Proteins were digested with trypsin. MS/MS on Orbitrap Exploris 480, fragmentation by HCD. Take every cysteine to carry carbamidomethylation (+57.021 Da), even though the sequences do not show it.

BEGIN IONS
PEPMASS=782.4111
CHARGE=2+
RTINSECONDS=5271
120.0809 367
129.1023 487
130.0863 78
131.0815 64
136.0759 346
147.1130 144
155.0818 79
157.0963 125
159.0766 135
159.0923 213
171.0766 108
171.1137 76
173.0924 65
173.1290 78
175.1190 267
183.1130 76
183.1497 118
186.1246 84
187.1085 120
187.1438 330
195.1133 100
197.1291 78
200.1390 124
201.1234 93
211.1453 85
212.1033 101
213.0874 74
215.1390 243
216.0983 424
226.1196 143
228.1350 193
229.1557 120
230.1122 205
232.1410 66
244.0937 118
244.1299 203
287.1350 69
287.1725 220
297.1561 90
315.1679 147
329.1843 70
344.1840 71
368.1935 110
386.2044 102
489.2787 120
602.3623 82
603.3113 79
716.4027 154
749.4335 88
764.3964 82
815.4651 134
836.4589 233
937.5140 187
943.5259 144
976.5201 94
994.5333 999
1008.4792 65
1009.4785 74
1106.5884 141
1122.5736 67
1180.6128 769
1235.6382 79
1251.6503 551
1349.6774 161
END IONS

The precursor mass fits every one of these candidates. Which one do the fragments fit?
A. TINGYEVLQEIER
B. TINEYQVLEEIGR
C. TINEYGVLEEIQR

Option B. The number of matched b and y ions is 6 for A, 11 for B and 7 for C.

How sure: strong, 90%
Peak assignments:
175.1190: y1
232.1410: y2
603.3113: y5
716.4027: y6
815.4651: y7
943.5259: y8
1106.5884: y9
1235.6382: y10
1349.6774: y11
215.1390: b2
329.1843: b3
197.1291: b2-H2O
187.1438: a2
136.0759: immonium Y